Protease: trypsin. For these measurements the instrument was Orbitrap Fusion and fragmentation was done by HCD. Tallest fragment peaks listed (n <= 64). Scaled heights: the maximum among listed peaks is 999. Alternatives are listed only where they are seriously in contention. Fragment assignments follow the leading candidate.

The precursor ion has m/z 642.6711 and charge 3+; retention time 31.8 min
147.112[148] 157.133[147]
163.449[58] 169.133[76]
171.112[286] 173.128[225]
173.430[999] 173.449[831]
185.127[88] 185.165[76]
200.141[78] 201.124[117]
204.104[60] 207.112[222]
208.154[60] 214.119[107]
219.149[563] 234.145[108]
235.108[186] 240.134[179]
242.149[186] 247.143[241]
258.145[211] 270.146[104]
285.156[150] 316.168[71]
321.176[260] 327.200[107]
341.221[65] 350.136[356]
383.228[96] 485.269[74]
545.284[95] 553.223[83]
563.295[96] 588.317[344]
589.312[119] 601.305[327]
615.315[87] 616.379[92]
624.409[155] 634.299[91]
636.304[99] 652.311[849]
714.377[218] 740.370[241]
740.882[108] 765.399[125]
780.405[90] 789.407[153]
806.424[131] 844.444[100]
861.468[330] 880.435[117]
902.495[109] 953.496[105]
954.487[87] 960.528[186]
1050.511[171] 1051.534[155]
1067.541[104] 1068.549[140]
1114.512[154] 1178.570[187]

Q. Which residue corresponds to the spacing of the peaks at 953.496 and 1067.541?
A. Between the peaks lies a gap of 114.045, matching asparagine (N), for which the residue mass is 114.043.

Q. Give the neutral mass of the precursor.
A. With 1.00728 as the proton mass, (m/z − 1.00728) × 3 = 1924.991 Da.

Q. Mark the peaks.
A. 147.112 [y1+], 219.149 [a2+], 234.145 [y2+], 240.134 [SIG-H2O internal], 247.143 [b2+], 258.145 [SIG internal], 285.156 [IGN internal], 316.168 [b3-H2O+], 321.176 [y3+], 545.284 [y5-H2O+], 563.295 [y5+], 601.305 [b6-NH3+], 714.377 [b7-NH3+], 740.370 [y13++], 789.407 [y7-NH3+], 806.424 [y7+], 953.496 [y8+], 1050.511 [y9-NH3+], 1067.541 [y9+], 1178.570 [y10-NH3+]

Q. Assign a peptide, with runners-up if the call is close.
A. {"VFSIGNIQNFDKEISSK": "99%"}

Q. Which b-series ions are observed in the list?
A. b2.

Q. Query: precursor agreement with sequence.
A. Theoretical m/z 642.6704; mass error +1.1 ppm.